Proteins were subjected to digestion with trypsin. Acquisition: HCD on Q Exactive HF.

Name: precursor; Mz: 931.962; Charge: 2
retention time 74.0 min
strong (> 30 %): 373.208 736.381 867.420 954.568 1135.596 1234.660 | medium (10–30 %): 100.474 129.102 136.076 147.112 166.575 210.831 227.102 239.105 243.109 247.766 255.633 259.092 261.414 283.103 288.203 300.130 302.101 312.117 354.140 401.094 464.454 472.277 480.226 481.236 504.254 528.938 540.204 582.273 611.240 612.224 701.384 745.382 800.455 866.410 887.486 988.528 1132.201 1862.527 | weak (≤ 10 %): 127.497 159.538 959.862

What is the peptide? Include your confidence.
EEAGNGAVFTSVTQVPEK (99%)

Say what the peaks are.
y1-H2O (129.10), y1 (147.11), int PE (227.10), int AGN (243.11), b2 (259.09), int AGNG (300.13), b3-H2O (312.12), y3 (373.21), y4 (472.28), b6-H2O (540.20), b7-H2O (611.24), b7-NH3 (612.22), y6 (701.38), y7 (800.46), y8 (887.49), y9 (988.53), y10 (1135.60), y11 (1234.66)

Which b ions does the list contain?
b2.

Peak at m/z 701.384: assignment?
The identity of the m/z 701.384 peak is y6: the last 6 residues (TQVPEK), charge 1+.